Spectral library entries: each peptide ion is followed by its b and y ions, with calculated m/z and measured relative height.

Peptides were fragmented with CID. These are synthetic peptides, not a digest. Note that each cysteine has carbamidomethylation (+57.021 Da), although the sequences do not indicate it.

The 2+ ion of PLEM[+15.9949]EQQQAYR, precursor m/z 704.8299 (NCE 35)
- 665.337 / 100 "y5"
- 409.219 / 87 "y3"
- 537.278 / 72 "y4"
- 922.438 / 68 "y7"
- 793.395 / 65 "y6"
- 1069.473 / 63 "y8"
- 338.182 / 60 "y2"
- 1198.516 / 54 "y9"
- 340.187 / 35 "b3"
- 616.265 / 32 "b5"
- 656.304 / 32 "y10^2"
- 487.222 / 29 "b4"
- 744.323 / 28 "b6"
- 1071.478 / 28 "b9"
- 599.761 / 27 "y9^2"
- 872.382 / 22 "b7"
- 1000.440 / 22 "b8"
- 211.144 / 15 "b2"
- 1234.541 / 15 "b10"
- 535.240 / 13 "y8^2"
- 1311.600 / 8 "y10"
- 461.723 / 6 "y7^2"
- 397.201 / 3 "y6^2"
- 333.172 / 2 "y5^2"

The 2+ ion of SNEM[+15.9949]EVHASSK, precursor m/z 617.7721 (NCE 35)
- 529.273 / 100 "y5"
- 392.214 / 61 "y4"
- 517.235 / 55 "y9^2"
- 843.330 / 50 "b7"
- 757.384 / 42 "y7"
- 607.203 / 39 "b5"
- 904.419 / 39 "y8"
- 574.256 / 37 "y10^2"
- 914.367 / 34 "b8"
- 321.177 / 32 "y3"
- 628.341 / 29 "y6"
- 1001.399 / 24 "b9"
- 1088.431 / 24 "b10"
- 331.125 / 21 "b3"
- 544.719 / 21 "b10^2"
- 1033.462 / 21 "y9"
- 234.145 / 18 "y2"
- 706.271 / 18 "b6"
- 202.082 / 13 "b2"
- 478.160 / 11 "b4"
- 501.203 / 11 "b9^2"
- 452.713 / 5 "y8^2"
- 457.687 / 3 "b8^2"

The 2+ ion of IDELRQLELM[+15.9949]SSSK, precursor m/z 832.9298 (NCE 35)
- 718.874 / 100 "y12^2"
- 997.531 / 41 "b8"
- 654.353 / 35 "y11^2"
- 668.328 / 25 "y6"
- 1110.615 / 24 "b9"
- 868.489 / 15 "b7"
- 797.371 / 14 "y7"
- 1257.651 / 14 "b10"
- 408.209 / 13 "y4"
- 555.244 / 9 "y5"
- 627.346 / 8 "b5"
- 1038.514 / 7 "y9"
- 1194.615 / 7 "y10"
- 1518.747 / 7 "b13"
- 755.405 / 6 "b6"
- 759.877 / 6 "b13^2"
- 776.388 / 6 "y13^2"
- 555.811 / 5 "b9^2"
- 1344.683 / 5 "b11"
- 1431.715 / 5 "b12"
- 321.177 / 4 "y3"
- 672.845 / 4 "b11^2"
- 716.361 / 4 "b12^2"
- 910.455 / 4 "y8"
- 358.161 / 3 "b3"
- 399.189 / 3 "y7^2"
- 597.811 / 3 "y10^2"
- 471.245 / 2 "b4"
- 629.329 / 2 "b10^2"
- 434.748 / 1 "b7^2"
- 455.731 / 1 "y8^2"
- 1436.741 / 1 "y12"

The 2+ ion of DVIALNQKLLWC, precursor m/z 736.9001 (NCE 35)
- 1108.672 / 100 "b10"
- 365.128 / 49 "y2"
- 1294.752 / 35 "b11"
- 647.880 / 21 "b11^2"
- 961.492 / 19 "y7"
- 995.588 / 18 "b9"
- 629.852 / 10 "y10^2"
- 399.224 / 9 "b4"
- 591.296 / 9 "y4"
- 719.391 / 9 "y5"
- 1145.614 / 9 "y9"
- 478.212 / 8 "y3"
- 512.308 / 8 "b5"
- 1074.576 / 7 "y8"
- 754.409 / 5 "b7"
- 847.449 / 5 "y6"
- 882.504 / 5 "b8"
- 328.187 / 4 "b3"
- 554.840 / 4 "b10^2"
- 626.351 / 3 "b6"
- 573.310 / 2 "y9^2"
- 498.298 / 1 "b9^2"

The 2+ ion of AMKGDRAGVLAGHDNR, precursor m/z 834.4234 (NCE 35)
- 1379.685 / 100 "b14"
- 583.313 / 66 "y11^2"
- 289.162 / 39 "y2"
- 1009.517 / 14 "y10"
- 669.306 / 9 "y6"
- 938.480 / 9 "y9"
- 1070.578 / 8 "b11"
- 659.329 / 7 "b6"
- 782.390 / 7 "y7"
- 1264.658 / 7 "b13"
- 598.269 / 6 "y5"
- 787.388 / 6 "b8"
- 999.540 / 6 "b10"
- 733.385 / 5 "y14^2"
- 1493.728 / 5 "b15"
- 503.228 / 4 "b5"
- 747.368 / 4 "b15^2"
- 886.456 / 4 "b9"
- 1127.599 / 4 "b12"
- 690.346 / 3 "b14^2"
- 730.366 / 3 "b7"
- 798.905 / 3 "y15^2"
- 1165.619 / 3 "y11"
- 404.189 / 2 "y3"
- 541.248 / 2 "y4"
- 632.833 / 2 "b13^2"
- 640.826 / 2 "y12^2"
- 881.459 / 2 "y8"

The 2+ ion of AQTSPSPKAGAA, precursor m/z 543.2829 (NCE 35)
- 698.383 / 100 "y8"
- 886.463 / 74 "y10"
- 498.759 / 50 "b11^2"
- 785.415 / 30 "y9"
- 388.183 / 20 "b4"
- 514.298 / 20 "y6"
- 200.103 / 16 "b2"
- 572.267 / 14 "b6"
- 507.764 / 13 "y11^2"
- 434.730 / 12 "b9^2"
- 443.735 / 12 "y10^2"
- 485.235 / 12 "b5"
- 301.151 / 10 "b3"
- 463.241 / 7 "b10^2"
- 868.452 / 7 "b9"
- 601.330 / 6 "y7"
- 925.474 / 5 "b10"
- 393.211 / 3 "y9^2"
- 399.211 / 3 "b8^2"
- 797.415 / 3 "b8"
- 289.151 / 2 "y4"
- 349.695 / 2 "y8^2"
- 417.246 / 2 "y5"
- 669.320 / 2 "b7"

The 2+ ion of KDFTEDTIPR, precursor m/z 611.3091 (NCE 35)
- 1093.516 / 100 "y9"
- 486.303 / 68 "y4"
- 978.489 / 60 "y8"
- 736.315 / 50 "b6"
- 831.421 / 39 "y7"
- 601.330 / 24 "y5"
- 730.373 / 24 "y6"
- 272.172 / 21 "y2"
- 950.447 / 21 "b8"
- 391.198 / 9 "b3"
- 244.129 / 8 "b2"
- 385.256 / 5 "y3"
- 621.288 / 4 "b5"
- 475.727 / 3 "b8^2"
- 492.245 / 3 "b4"
- 837.362 / 3 "b7"
- 175.119 / 2 "y1"
- 1047.499 / 2 "b9"
- 489.748 / 1 "y8^2"

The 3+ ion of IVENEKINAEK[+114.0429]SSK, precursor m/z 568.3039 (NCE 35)
- 745.876 / 100 "y12^2"
- 681.355 / 20 "y11^2"
- 795.410 / 14 "y13^2"
- 213.160 / 10 "b2"
- 559.812 / 3 "y9^2"
- 692.357 / 3 "y5"
- 342.202 / 2 "b3"
- 439.222 / 2 "y7^2"
- 624.333 / 2 "y10^2"
- 763.394 / 2 "y6"
- 877.437 / 2 "y7"
- 495.764 / 1 "y8^2"
- 778.899 / 1 "b13^2"

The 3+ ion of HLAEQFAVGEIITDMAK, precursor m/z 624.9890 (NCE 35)
- 598.309 / 100 "b11^2"
- 705.375 / 73 "b13^2"
- 678.349 / 67 "y6"
- 863.927 / 57 "b16^2"
- 654.851 / 50 "b12^2"
- 464.217 / 48 "y4"
- 565.265 / 45 "y5"
- 448.735 / 40 "b8^2"
- 977.497 / 39 "y9"
- 797.394 / 35 "b7"
- 399.201 / 33 "b7^2"
- 541.767 / 33 "b10^2"
- 791.433 / 22 "y7"
- 828.409 / 21 "b15^2"
- 477.246 / 19 "b9^2"
- 896.462 / 18 "b8"
- 538.786 / 16 "y10^2"
- 1082.526 / 16 "b10"
- 920.476 / 12 "y8"
- 726.357 / 11 "b6"
- 762.888 / 10 "b14^2"
- 363.682 / 9 "b6^2"
- 489.252 / 7 "y9^2"
- 579.289 / 7 "b5"
- 1076.566 / 7 "y10"
- 349.190 / 6 "y3"
- 574.305 / 4 "y11^2"
- 953.484 / 4 "b9"
- 218.150 / 3 "y2"
- 460.742 / 3 "y8^2"
- 396.220 / 2 "y7^2"
- 811.908 / 2 "y15^2"
- 1195.611 / 2 "b11"
- 290.148 / 1 "b5^2"

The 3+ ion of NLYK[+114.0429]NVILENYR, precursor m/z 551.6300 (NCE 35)
- 713.378 / 100 "y10^2"
- 694.352 / 74 "y5"
- 480.269 / 42 "b7^2"
- 581.268 / 36 "y4"
- 536.811 / 26 "b8^2"
- 631.846 / 21 "y9^2"
- 228.134 / 16 "b2"
- 391.198 / 14 "b3"
- 347.680 / 13 "y5^2"
- 807.436 / 12 "y6"
- 423.727 / 11 "b6^2"
- 452.225 / 11 "y3"
- 846.447 / 11 "b6"
- 404.222 / 9 "y6^2"
- 453.756 / 8 "y7^2"
- 601.332 / 7 "b9^2"
- 959.531 / 6 "b7"
- 338.182 / 3 "y2"
- 510.777 / 3 "y8^2"
- 658.354 / 3 "b10^2"
- 769.920 / 3 "y11^2"
- 291.138 / 2 "y4^2"
- 374.193 / 2 "b5^2"
- 633.336 / 2 "b4"
- 747.378 / 2 "b5"
- 226.616 / 1 "y3^2"
- 317.171 / 1 "b4^2"
- 906.504 / 1 "y7"

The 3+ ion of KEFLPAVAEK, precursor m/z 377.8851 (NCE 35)
- 307.679 / 100 "y6^2"
- 518.297 / 52 "b4"
- 347.193 / 28 "y3"
- 446.261 / 28 "y4"
- 517.298 / 20 "y5"
- 343.697 / 17 "b6^2"
- 686.387 / 17 "b6"
- 614.351 / 15 "y6"
- 405.213 / 14 "b3"
- 223.634 / 11 "y4^2"
- 393.231 / 7 "b7^2"
- 615.350 / 5 "b5"
- 428.750 / 4 "b8^2"
- 502.277 / 4 "y9^2"
- 276.155 / 3 "y2"
- 493.271 / 3 "b9^2"
- 147.113 / 2 "y1"
- 258.145 / 2 "b2"
- 259.153 / 2 "y5^2"
- 364.221 / 2 "y7^2"

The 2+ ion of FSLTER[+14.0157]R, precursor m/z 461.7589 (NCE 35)
- 345.236 / 100 "y2"
- 175.119 / 24 "y1"
- 748.399 / 22 "b6"
- 235.108 / 13 "b2"
- 388.225 / 13 "y6^2"
- 578.282 / 13 "b5"
- 575.326 / 8 "y4"
- 449.239 / 4 "b4"
- 288.167 / 3 "y4^2"
- 688.410 / 3 "y5"
- 348.192 / 2 "b3"
- 474.278 / 2 "y3"
- 775.442 / 1 "y6"

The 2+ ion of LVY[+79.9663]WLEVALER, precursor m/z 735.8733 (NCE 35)
- 716.394 / 100 "y6"
- 679.331 / 84 "y10^2"
- 488.283 / 65 "y4"
- 1258.587 / 63 "y9"
- 587.351 / 45 "y5"
- 1015.557 / 40 "y8"
- 983.464 / 39 "b7"
- 456.189 / 37 "b3"
- 829.478 / 37 "y7"
- 884.395 / 35 "b6"
- 642.269 / 33 "b4"
- 417.246 / 26 "y3"
- 755.353 / 23 "b5"
- 1054.501 / 20 "b8"
- 629.797 / 15 "y9^2"
- 304.162 / 14 "y2"
- 1167.585 / 11 "b9"
- 1296.628 / 10 "b10"
- 508.282 / 9 "y8^2"
- 213.160 / 3 "b2"
- 294.179 / 2 "y5^2"
- 1357.655 / 2 "y10"
- 415.243 / 1 "y7^2"

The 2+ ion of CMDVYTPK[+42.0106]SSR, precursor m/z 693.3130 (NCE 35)
- 880.452 / 100 "y7"
- 616.341 / 64 "y5"
- 717.389 / 64 "y6"
- 506.174 / 39 "b4"
- 407.105 / 36 "b3"
- 669.237 / 34 "b5"
- 1094.548 / 31 "y9"
- 770.285 / 28 "b6"
- 979.521 / 17 "y8"
- 292.078 / 8 "b2"
- 349.183 / 7 "y3"
- 1037.443 / 4 "b8"
- 562.741 / 3 "b9^2"
- 1124.475 / 3 "b9"
- 606.257 / 2 "b10^2"
- 867.338 / 2 "b7"
- 1211.507 / 2 "b10"
- 262.151 / 1 "y2"
- 519.289 / 1 "y4"
- 613.298 / 1 "y10^2"